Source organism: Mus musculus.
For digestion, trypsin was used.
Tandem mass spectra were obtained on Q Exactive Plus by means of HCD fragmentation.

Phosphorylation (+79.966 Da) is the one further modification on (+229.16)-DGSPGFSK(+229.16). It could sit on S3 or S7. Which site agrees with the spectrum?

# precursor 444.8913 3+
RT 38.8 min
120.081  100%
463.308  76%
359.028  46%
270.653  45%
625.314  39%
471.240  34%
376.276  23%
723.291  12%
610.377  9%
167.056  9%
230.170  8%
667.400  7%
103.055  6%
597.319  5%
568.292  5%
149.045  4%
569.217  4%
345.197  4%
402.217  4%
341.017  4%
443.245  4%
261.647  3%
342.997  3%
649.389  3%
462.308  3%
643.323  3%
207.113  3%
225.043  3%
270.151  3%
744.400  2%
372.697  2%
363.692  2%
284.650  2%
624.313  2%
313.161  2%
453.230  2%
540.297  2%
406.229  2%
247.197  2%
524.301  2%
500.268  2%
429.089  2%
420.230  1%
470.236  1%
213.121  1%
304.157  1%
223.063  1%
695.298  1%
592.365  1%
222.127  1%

Judged by y2 at 463.308, y3 at 610.377 and b5 at 723.291, the fit is to S3 and not to S7. With the modification at S3, the peptide reads (+229.16)-DGS(+79.97)PGFSK(+229.16).

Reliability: firm
Fragment annotation:
ion	m/z
y1	376.28
y2	463.31
y3	610.38
y4	667.40
b1	345.20
b2	402.22
b3	569.22
b5	723.29
y3-18	592.37
y4-18	649.39
b3-98	471.24
b4-98	568.29
b5-98	625.31
a5	695.30
Imm-F	120.08
tag ion	230.17